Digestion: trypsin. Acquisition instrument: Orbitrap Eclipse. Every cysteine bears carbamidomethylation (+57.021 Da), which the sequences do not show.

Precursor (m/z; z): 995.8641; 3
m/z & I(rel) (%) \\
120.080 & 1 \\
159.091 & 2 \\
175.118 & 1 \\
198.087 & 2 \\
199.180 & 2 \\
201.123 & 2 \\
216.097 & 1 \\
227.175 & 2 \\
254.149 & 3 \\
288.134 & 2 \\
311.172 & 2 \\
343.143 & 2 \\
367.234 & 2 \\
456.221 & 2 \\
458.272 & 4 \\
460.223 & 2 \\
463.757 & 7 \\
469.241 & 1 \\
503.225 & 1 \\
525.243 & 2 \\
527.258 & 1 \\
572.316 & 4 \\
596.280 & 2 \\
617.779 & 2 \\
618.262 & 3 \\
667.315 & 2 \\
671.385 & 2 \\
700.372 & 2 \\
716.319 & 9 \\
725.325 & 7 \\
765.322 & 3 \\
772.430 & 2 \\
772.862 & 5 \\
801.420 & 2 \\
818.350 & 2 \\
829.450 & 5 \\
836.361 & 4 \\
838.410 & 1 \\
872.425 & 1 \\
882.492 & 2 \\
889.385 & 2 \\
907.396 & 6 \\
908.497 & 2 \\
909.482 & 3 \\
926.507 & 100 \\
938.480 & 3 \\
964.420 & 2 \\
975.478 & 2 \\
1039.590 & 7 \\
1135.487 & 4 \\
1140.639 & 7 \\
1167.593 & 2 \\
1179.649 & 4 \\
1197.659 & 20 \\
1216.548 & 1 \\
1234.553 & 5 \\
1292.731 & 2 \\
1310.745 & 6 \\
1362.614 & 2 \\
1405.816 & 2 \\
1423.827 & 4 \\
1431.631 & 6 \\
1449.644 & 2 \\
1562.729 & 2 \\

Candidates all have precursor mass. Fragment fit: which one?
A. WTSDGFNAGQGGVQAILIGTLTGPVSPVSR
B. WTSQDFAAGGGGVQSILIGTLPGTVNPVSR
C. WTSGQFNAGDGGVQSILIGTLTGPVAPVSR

Selected: B, WTSQDFAAGGGGVQSILIGTLPGTVNPVSR. Count of matched b and y ions: 3 for A, 24 for B and 3 for C.

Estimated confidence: 90%
Explained peaks: 120.08 (imm. F) | 159.09 (imm. W) | 175.12 (y1+) | 198.09 (internal SQ-H2O) | 199.18 (internal IL-CO) | 201.12 (internal SI) | 216.10 (internal SQ) | 227.18 (internal IL) | 288.13 (b2+) | 311.17 (internal VNP) | 458.27 (y4+) | 463.76 (y9++) | 469.24 (internal PGTVN) | 503.23 (b4+) | 572.32 (y5+) | 671.39 (y6+) | 765.32 (b6+) | 772.43 (y7+) | 818.35 (b7-H2O+) | 829.45 (y8+) | 836.36 (b7+) | 889.39 (b8-H2O+) | 907.40 (b8+) | 908.50 (y9-H2O+) | 909.48 (y9-NH3+) | 926.51 (y9+) | 964.42 (b9+) | 1039.59 (y10+) | 1135.49 (b12+) | 1140.64 (y11+) | 1179.65 (y12-H2O+) | 1197.66 (y12+) | 1216.55 (b13-H2O+) | 1234.55 (b13+) | 1292.73 (y13-H2O+) | 1310.75 (y13+) | 1362.61 (b14+) | 1405.82 (y14-H2O+) | 1423.83 (y14+) | 1431.63 (b15-H2O+) | 1449.64 (b15+) | 1562.73 (b16+)